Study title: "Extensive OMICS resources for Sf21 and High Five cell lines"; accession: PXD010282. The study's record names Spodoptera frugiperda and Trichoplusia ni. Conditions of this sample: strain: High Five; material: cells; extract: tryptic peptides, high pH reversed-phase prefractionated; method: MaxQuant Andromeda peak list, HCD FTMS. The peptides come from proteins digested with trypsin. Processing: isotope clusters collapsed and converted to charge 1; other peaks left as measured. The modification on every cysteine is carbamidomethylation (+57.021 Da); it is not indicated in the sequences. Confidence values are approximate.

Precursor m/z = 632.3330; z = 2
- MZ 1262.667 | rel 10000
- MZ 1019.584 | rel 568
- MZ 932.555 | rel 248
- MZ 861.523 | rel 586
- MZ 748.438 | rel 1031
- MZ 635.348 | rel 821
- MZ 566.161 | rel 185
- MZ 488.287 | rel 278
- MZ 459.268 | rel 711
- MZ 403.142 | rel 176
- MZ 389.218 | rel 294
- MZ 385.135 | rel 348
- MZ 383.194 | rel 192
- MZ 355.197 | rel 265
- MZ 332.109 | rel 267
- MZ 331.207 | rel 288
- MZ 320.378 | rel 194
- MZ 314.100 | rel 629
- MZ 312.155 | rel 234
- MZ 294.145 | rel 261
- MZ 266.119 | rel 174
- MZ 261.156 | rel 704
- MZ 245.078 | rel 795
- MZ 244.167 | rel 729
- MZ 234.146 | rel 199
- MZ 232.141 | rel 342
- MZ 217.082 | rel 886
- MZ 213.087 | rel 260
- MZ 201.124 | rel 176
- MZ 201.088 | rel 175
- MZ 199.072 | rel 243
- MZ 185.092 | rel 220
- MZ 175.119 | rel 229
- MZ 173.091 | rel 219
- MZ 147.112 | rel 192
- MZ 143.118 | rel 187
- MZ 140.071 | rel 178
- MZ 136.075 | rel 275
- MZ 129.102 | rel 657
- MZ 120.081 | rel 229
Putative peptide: DESALLFVQNK, 99%
Modifications: none
Theoretical neutral mass: 1262.6507 Da
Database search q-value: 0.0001
Stretches of unproven order: D1-E2
Peak annotations:
- MZ 1262.667 | rel 10000 | annotation unassigned
- MZ 1019.584 | rel 568 | annotation y9+
- MZ 932.555 | rel 248 | annotation y8+
- MZ 861.523 | rel 586 | annotation y7+
- MZ 748.438 | rel 1031 | annotation y6+
- MZ 635.348 | rel 821 | annotation y5+
- MZ 566.161 | rel 185 | annotation unassigned
- MZ 488.287 | rel 278 | annotation y4+
- MZ 459.268 | rel 711 | annotation unassigned
- MZ 403.142 | rel 176 | annotation b4+
- MZ 389.218 | rel 294 | annotation y3+
- MZ 385.135 | rel 348 | annotation b4-H2O+
- MZ 383.194 | rel 192 | annotation unassigned
- MZ 355.197 | rel 265 | annotation unassigned
- MZ 332.109 | rel 267 | annotation b3+
- MZ 331.207 | rel 288 | annotation unassigned
- MZ 320.378 | rel 194 | annotation unassigned
- MZ 314.100 | rel 629 | annotation b3-H2O+
- MZ 312.155 | rel 234 | annotation unassigned
- MZ 294.145 | rel 261 | annotation unassigned
- MZ 266.119 | rel 174 | annotation unassigned
- MZ 261.156 | rel 704 | annotation y2+
- MZ 245.078 | rel 795 | annotation b2+
- MZ 244.167 | rel 729 | annotation unassigned
- MZ 234.146 | rel 199 | annotation unassigned
- MZ 232.141 | rel 342 | annotation unassigned
- MZ 217.082 | rel 886 | annotation a2+
- MZ 213.087 | rel 260 | annotation unassigned
- MZ 201.124 | rel 176 | annotation unassigned
- MZ 201.088 | rel 175 | annotation unassigned
- MZ 199.072 | rel 243 | annotation unassigned
- MZ 185.092 | rel 220 | annotation unassigned
- MZ 175.119 | rel 229 | annotation unassigned
- MZ 173.091 | rel 219 | annotation unassigned
- MZ 147.112 | rel 192 | annotation y1+
- MZ 143.118 | rel 187 | annotation unassigned
- MZ 140.071 | rel 178 | annotation unassigned
- MZ 136.075 | rel 275 | annotation unassigned
- MZ 129.102 | rel 657 | annotation y1-H2O+
- MZ 120.081 | rel 229 | annotation Imm-F